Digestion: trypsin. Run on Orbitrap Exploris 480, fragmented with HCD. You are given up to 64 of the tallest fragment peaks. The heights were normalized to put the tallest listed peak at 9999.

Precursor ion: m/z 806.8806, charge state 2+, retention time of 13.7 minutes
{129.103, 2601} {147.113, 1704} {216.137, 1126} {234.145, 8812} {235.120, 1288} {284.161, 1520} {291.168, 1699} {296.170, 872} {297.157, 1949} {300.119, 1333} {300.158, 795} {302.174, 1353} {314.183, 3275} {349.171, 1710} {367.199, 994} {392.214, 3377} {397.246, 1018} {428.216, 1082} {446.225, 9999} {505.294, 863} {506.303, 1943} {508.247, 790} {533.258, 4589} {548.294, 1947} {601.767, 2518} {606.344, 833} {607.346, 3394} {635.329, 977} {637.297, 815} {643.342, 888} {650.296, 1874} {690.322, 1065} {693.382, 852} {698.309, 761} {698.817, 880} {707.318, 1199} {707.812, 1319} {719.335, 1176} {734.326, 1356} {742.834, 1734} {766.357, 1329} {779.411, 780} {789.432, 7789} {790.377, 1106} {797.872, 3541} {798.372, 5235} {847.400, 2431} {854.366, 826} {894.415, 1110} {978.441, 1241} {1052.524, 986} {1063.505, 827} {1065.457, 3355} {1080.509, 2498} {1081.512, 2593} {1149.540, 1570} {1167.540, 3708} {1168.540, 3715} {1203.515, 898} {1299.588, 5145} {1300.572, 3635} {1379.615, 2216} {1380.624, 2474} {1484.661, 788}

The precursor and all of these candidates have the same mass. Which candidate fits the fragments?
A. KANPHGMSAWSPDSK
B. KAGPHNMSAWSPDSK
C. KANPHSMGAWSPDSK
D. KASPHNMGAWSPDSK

Option C.

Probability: 99%
Fragment annotation:
- y1-H2O, 129.103
- y1, 147.113
- y2-H2O, 216.137
- y2, 234.145
- internal PH, 235.120
- b3-H2O, 296.170
- b3-NH3, 297.157
- internal SPD, 300.119
- b3, 314.183
- y3, 349.171
- y4-H2O, 428.216
- y4, 446.225
- y5, 533.258
- b5, 548.294
- y11²⁺, 601.767
- b6, 635.329
- y12²⁺, 650.296
- b13²⁺, 690.322
- y13-H2O²⁺, 698.309
- y13-H2O²⁺ iso1, 698.817
- y13²⁺, 707.318
- y6, 719.335
- y14-NH3²⁺, 734.326
- y14²⁺, 742.834
- b7, 766.357
- y7, 790.377
- precursor-H2O²⁺, 797.872
- precursor-NH3²⁺, 798.372
- y8, 847.400
- b9, 894.415
- y9, 978.441
- y10, 1065.457
- b10, 1080.509
- b10 iso1, 1081.512
- b11-H2O, 1149.540
- b11, 1167.540
- b11 iso1, 1168.540
- y12, 1299.588
- b13, 1379.615
- b13 iso1, 1380.624
- y14, 1484.661